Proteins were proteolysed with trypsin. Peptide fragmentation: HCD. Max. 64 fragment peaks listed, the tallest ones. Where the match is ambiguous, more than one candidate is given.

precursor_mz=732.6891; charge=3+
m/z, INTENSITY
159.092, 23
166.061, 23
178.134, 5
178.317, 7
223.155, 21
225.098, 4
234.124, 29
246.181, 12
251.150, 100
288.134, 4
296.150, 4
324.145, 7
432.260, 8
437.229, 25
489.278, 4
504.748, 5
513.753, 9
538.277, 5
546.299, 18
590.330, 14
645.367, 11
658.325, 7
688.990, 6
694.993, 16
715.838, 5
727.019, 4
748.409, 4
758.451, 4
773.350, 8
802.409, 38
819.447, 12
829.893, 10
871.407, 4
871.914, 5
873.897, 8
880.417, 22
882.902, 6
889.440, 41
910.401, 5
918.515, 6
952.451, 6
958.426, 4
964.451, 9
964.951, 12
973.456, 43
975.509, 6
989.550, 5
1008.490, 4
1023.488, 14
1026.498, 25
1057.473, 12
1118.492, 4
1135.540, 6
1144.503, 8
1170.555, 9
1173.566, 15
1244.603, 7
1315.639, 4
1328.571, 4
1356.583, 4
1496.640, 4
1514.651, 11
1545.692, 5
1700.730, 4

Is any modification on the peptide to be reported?
No.

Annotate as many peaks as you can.
246.18 (y2); 432.26 (y3); 590.33 (y5); 802.41 (y7); 889.44 (y8); 1026.50 (y9); 513.75 (y9++); 1173.57 (y10); 1244.60 (y11); 1315.64 (y12); 658.33 (y12++); 715.84 (y13++); 1545.69 (y14); 773.35 (y14++); 829.89 (y15++); 880.42 (y16++); 973.46 (y17++); 694.99 (y18+++); 251.15 (b2); 437.23 (b3); 538.28 (b4); 952.45 (b8); 1023.49 (b9); 1170.56 (b10); 882.90 (b16++); 1008.49 (y9-H2O); 504.75 (y9-H2O++); 871.41 (y16-H2O++); 964.45 (y17-H2O++); 964.95 (y17-NH3++); 873.90 (b16-H2O++); 223.16 (a2); 727.02 (precursor-NH3+++); 225.10 (HS internal); 288.13 (WT internal); 296.15 (HW-CO internal); 324.15 (HW internal); 159.09 (imm(W)); 871.91 (y16-H2O++ isotope)

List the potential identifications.
LHWTLDDAAFHSPDSAWVK - 0.99
Probably co-isolated: NTYVMHSEGVLSAYKDNASVIVGSVAGR, 4+, precursor 731.87. Ions: 489.28 (y5); 546.30 (y6); 645.37 (y7); 758.45 (y8); 1118.49 (b10)